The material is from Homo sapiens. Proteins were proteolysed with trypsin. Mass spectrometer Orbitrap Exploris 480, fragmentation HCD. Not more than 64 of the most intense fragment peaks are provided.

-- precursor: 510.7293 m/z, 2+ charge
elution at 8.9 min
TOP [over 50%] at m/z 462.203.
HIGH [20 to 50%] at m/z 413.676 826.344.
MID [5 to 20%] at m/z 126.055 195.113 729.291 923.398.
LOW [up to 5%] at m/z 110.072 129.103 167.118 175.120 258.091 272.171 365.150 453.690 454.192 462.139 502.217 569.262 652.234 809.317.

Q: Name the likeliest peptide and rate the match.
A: PPPC[Carbamidomethyl]C[Carbamidomethyl]HPR - 99%

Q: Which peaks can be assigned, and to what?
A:
ion	m/z
y7++	462.203
y6	826.344
y6++	413.676
y7	923.398
y5	729.291
b2	195.113
a2	167.118
y4	569.262
y2	272.171
parent-NH3++	502.217
y5++	365.150
y6-NH3	809.317
y7-NH3++ M+1	454.192
y7-NH3++	453.690
int. PPC[Carbamidomethyl]C[Carbamidomethyl]H	652.234
y1	175.120
int. PC[Carbamidomethyl]	258.091
Imm-H	110.072

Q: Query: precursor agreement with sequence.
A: Taking 510.7287 as the calculated m/z, the error equals +1.1 ppm.

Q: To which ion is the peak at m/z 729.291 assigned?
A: m/z 729.291 = y5; the last 5 residues (CCHPR), charge 1+.